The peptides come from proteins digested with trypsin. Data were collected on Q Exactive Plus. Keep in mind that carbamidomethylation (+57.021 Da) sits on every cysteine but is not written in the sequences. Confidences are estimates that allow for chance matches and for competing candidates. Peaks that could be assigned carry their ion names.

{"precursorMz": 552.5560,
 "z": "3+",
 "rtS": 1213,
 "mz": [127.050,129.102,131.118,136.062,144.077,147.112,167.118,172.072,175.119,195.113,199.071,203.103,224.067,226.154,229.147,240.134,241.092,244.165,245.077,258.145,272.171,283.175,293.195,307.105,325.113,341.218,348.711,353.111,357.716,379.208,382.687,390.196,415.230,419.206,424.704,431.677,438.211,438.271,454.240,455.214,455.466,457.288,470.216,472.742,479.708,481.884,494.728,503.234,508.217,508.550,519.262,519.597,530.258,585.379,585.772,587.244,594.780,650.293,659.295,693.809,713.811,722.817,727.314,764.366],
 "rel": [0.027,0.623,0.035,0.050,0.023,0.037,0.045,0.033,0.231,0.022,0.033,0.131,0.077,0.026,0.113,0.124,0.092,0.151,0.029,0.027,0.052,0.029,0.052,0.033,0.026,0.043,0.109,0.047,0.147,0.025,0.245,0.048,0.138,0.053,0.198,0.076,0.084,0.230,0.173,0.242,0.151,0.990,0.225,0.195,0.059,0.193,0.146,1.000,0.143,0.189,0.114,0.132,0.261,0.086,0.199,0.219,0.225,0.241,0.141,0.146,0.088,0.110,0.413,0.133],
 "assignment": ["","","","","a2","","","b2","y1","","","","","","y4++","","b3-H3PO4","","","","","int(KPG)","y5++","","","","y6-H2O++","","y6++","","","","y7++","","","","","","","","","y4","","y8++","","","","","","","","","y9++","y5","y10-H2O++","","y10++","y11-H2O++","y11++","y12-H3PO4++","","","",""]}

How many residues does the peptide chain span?
It has 14 residues.

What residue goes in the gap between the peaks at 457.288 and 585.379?
The interval measures 128.091 and matches lysine (K), residue mass 128.095.

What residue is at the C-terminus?
R, that is, arginine.

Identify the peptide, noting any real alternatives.
  NGS[+79.9663]EEDDDEKPGKR, probability 99%

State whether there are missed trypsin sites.
1 missed: after K13.

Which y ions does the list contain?
y1, y4, y5, y6, y7, y8, y9, y10 and y11.

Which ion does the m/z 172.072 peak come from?
Peak m/z 172.072 -> b2: the first 2 residues (NG), charge 1+.

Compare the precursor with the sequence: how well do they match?
Using the theoretical m/z of 552.5563, one obtains an error of -0.6 ppm.